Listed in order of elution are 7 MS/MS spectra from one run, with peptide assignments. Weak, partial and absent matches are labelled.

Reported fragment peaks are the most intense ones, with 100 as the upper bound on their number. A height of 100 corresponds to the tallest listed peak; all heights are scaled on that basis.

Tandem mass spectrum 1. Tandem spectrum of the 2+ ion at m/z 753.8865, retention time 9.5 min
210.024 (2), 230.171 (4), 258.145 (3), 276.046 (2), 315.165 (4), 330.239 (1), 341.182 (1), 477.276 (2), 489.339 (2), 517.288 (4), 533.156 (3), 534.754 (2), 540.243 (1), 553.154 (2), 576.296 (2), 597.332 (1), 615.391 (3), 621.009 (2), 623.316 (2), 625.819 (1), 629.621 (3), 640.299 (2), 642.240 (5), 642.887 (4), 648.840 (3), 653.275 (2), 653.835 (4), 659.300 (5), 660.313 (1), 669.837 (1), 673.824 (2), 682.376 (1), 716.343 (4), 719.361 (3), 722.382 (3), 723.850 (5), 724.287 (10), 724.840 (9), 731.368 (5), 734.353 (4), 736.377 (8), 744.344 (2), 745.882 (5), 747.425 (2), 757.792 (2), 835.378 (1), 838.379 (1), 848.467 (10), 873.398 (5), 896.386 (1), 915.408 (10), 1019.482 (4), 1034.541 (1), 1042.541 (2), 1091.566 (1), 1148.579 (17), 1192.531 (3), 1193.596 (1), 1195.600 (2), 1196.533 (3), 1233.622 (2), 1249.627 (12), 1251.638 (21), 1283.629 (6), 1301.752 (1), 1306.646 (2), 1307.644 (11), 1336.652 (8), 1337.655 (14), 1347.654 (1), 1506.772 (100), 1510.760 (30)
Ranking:
1. (cam)-ISTGGGETEETLKK - 40%
Annotation: 1506.772 is p; 1148.579 is y11; 1249.627 is y12; 848.467 is y7; 1336.652 is y13; 659.300 is b7; 258.145 is b2; 489.339 is y4; 747.425 is y6; 1034.541 is y9; 1091.566 is y10; 341.182 is b3-H2O

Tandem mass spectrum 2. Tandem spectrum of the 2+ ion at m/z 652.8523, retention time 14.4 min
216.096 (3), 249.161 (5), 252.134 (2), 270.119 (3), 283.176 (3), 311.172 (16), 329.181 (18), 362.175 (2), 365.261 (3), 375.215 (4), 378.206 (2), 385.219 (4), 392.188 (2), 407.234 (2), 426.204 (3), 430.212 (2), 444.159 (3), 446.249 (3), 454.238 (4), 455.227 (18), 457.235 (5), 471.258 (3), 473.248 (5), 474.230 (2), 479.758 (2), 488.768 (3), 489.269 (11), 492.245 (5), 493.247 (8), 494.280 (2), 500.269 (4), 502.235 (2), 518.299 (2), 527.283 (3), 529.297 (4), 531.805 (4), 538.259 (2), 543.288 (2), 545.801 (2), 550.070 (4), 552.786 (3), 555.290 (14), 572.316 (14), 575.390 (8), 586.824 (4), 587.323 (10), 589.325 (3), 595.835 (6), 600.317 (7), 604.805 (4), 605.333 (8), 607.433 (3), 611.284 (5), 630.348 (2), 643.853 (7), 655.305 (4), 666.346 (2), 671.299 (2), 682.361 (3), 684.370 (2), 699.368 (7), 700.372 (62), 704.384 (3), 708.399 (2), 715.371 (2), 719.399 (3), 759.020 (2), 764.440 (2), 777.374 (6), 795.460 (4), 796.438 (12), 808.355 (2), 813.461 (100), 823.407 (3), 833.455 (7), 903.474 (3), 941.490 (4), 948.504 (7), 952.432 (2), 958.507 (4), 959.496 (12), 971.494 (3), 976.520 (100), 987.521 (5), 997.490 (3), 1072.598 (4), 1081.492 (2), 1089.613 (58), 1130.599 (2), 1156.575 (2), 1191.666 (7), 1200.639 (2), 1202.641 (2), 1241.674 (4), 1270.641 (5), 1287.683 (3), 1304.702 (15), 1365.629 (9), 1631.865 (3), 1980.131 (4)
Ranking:
1. NTLYLQTNS(-h2o)LR - 65%
2. NTLYLQT(-h2o)NSLR - 20%
Localization is not certain.
From protein: Probable non-functional immunoglobulin heavy variable 3-35 (IGHV3-35, A0A0C4DH35); Position in protein: 96-106; Organism: Homo sapiens
Annotation (top candidate): 976.520 is y8; 813.461 is y7; 700.372 is y6; 1089.613 is y9; 329.181 is b3; 311.172 is b3-H2O; 1304.702 is p; 572.316 is y5; 555.290 is y5-NH3; 796.438 is y7-NH3; 959.496 is y8-NH3; 587.323 is b5-H2O; 605.333 is b5; 643.853 is p-H2O++; 595.835 is y10++; 492.245 is b4; 454.238 is y4-NH3; 958.507 is y8-H2O; 1072.598 is y9-NH3; 586.824 is y10-H2O++; 795.460 is y7-H2O; 682.361 is y6-H2O; 471.258 is y4; 216.096 is b2; 488.768 is y8++; 407.234 is y7++; 378.206 is int(TLY); 479.758 is y8-H2O++; 1130.599 is b10; 715.371 is b6-H2O; 474.230 is b4-H2O; 518.299 is int(LYLQ)

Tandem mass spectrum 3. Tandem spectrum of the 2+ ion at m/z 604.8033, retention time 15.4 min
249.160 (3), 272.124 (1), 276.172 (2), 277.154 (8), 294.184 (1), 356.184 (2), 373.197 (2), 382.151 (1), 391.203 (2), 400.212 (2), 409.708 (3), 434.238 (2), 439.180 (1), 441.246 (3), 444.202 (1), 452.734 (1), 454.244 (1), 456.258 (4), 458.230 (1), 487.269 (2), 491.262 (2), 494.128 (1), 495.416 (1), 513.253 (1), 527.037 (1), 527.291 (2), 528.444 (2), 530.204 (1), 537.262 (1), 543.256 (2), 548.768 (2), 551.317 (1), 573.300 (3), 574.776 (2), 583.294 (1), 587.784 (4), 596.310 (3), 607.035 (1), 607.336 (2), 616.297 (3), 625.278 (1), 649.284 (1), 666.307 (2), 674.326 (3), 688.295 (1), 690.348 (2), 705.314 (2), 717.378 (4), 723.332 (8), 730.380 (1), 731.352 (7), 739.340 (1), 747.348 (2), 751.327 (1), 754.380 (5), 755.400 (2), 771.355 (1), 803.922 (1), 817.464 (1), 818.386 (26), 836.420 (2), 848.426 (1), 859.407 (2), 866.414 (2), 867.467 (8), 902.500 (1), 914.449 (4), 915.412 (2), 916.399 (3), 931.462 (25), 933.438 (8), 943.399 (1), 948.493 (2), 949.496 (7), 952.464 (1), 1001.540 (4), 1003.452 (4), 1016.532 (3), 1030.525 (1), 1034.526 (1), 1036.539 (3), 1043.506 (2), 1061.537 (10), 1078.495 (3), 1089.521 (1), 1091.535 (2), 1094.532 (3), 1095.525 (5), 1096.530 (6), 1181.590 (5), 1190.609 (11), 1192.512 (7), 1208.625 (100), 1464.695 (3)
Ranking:
1. FKD(-h2o)LGEENFK - 40%
Annotation: 1061.537 is y9; 277.154 is y2-NH3; 723.332 is y6; 933.438 is y8; 409.708 is y7-H2O++; 916.399 is y8-NH3; 705.314 is y6-H2O; 836.420 is y7; 391.203 is y3-NH3; 1043.506 is y9-H2O; 276.172 is b2; 915.412 is b8; 666.307 is y5; 649.284 is y5-NH3; 537.262 is y4; 294.184 is y2

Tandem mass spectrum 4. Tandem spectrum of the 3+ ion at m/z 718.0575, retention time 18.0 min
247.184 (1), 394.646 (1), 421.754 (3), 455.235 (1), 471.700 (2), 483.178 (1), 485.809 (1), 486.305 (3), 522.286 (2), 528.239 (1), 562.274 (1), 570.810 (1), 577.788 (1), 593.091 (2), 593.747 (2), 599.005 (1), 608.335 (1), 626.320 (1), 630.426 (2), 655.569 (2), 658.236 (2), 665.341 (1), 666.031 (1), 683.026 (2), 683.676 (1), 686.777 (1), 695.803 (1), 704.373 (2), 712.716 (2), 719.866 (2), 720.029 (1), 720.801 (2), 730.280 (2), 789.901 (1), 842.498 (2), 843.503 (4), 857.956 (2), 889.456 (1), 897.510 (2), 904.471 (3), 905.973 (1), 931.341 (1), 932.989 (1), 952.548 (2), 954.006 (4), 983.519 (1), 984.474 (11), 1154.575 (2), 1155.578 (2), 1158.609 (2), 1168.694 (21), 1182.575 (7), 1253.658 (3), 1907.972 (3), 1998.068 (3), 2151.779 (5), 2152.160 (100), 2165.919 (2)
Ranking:
1. (cam)-VSDIRPGSDPTKPDATLVVK - 25%
2. VSD(cam)IRPGSDPTKPDATLVVK - 10%
Localization is not certain.
Annotation (top candidate): 2152.160 is p; 1168.694 is y11; 984.474 is b9; 1182.575 is b11; 954.006 is b18++; 421.754 is y8++; 904.471 is b17++; 897.510 is y17++; 842.498 is y8; 630.426 is y6; 704.373 is b13++; 485.809 is y9++; 666.031 is y19+++

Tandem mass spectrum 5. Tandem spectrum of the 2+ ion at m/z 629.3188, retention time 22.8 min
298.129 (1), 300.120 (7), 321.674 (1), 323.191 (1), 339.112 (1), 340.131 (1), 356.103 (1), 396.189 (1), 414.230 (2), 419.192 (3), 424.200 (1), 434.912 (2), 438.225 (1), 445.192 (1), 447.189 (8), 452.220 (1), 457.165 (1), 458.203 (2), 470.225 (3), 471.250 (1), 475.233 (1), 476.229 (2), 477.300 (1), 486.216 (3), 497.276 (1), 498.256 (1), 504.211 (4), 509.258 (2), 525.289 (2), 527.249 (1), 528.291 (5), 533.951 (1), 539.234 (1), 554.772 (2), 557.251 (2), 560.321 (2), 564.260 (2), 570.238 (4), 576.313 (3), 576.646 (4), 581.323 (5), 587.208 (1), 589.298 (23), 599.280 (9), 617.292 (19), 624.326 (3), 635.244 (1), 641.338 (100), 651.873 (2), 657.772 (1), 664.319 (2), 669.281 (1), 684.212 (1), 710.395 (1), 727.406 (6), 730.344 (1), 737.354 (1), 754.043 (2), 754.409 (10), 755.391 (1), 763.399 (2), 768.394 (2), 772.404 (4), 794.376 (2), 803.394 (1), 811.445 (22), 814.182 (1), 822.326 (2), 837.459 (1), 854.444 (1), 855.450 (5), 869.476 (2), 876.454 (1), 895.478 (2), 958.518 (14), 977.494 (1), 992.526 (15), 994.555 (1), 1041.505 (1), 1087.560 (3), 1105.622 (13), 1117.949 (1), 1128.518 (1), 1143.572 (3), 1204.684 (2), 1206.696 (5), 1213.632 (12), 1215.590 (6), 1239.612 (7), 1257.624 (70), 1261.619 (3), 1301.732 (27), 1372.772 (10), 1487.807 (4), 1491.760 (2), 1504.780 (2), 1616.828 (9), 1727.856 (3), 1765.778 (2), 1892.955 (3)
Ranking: no peptide assigned

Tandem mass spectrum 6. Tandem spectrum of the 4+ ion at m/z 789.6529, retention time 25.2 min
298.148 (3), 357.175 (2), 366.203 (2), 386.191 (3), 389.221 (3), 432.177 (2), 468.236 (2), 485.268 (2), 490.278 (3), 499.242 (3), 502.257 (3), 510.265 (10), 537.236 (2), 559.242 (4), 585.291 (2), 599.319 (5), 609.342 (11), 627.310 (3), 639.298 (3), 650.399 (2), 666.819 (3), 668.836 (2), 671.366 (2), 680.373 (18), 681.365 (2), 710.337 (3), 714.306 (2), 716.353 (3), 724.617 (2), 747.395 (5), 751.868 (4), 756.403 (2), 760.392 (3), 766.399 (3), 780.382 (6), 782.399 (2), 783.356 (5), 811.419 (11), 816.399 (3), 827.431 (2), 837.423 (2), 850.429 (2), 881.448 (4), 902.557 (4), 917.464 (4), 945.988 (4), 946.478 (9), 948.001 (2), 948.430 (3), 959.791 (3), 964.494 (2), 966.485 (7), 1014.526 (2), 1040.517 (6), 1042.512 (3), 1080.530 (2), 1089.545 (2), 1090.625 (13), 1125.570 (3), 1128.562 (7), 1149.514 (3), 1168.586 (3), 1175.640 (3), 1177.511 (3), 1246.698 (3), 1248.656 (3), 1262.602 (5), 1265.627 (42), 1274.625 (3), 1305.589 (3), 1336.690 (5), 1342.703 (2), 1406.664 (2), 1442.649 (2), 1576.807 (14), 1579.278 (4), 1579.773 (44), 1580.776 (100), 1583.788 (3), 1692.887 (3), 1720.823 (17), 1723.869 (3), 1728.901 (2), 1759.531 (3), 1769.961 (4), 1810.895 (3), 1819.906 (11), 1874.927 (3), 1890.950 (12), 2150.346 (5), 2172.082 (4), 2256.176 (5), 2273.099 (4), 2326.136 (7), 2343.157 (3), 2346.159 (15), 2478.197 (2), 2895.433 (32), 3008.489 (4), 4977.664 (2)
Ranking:
1. FLQEQ(deam)GHRAEATTLHVAPQGTAMAVSTFR - 85%
2. FLQ(deam)EQGHRAEATTLHVAPQGTAMAVSTFR - 5%
Localization is not certain.
PTMs: deamidation on Q5; Mass error: +6.5 ppm; Matched intensity: 34%; From protein: Complement component C8 gamma chain (C8G, P07360); Position in protein: 62-90; Organism: Homo sapiens
Annotation (top candidate): 1265.627 is y12; 2895.433 is y27; 680.373 is y6; 1720.823 is b15; 1890.950 is b17; 811.419 is y7; 609.342 is y5; 1819.906 is b16; 510.265 is y4; 966.485 is y9-NH3; 1128.562 is b21-H2O++; 1040.517 is y10; 1336.690 is y13; 3008.489 is y28; 945.988 is b17++; 499.242 is b8++; 389.221 is b3; 1168.586 is y11; 1583.788 is b14; 782.399 is b22+++; 668.836 is y13++

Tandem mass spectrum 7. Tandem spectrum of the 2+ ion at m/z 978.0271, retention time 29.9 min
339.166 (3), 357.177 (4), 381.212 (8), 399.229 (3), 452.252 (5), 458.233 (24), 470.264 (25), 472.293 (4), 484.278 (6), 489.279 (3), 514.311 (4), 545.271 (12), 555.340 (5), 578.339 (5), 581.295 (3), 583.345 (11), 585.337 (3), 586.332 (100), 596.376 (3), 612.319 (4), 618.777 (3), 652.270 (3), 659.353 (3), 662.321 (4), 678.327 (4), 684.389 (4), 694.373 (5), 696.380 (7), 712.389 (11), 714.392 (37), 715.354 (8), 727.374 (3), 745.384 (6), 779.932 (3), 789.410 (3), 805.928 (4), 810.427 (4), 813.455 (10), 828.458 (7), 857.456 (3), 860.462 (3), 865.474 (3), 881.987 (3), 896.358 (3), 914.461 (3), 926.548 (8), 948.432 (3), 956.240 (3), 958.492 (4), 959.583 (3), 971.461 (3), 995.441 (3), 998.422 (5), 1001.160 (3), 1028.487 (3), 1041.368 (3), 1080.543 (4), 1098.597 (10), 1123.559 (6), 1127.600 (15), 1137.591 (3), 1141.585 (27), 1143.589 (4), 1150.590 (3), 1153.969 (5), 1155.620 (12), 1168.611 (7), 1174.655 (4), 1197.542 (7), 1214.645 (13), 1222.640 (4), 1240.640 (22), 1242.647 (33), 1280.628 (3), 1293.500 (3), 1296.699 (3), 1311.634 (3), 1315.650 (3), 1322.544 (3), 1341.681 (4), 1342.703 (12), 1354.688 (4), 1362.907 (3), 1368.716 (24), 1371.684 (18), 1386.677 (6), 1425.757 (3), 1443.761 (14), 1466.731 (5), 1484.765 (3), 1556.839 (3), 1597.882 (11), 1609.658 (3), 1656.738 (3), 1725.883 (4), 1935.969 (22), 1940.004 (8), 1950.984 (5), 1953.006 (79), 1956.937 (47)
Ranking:
1. GEIVLTQSPATLSLSPGER - 90%
PTMs: none; Mass error: +1.3 ppm; Matched intensity: 15%
Annotation: 458.233 is y4; 1127.600 is y11; 1443.761 is y14; 1214.645 is y12; 545.271 is y5; 1342.703 is y13; 381.212 is b4-H2O; 828.458 is b8; 745.384 is y7; 1080.543 is b11-NH3; 810.427 is b8-H2O; 399.229 is b4; 1425.757 is y14-H2O; 727.374 is y7-H2O; 1556.839 is y15

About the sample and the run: Biological source: Homo sapiens. The study asks which factors drive structural valve deterioration of bioprosthetic heart valves fixed with ethylene glycol diglycidyl ether (EGDE) instead of glutaraldehyde. Proteomes of EGDE-treated bioprosthetic valves explanted because of structural valve deterioration were compared with native aortic valves excised for calcific aortic valve disease. Digestion protease: trypsin. Acquired on maXis.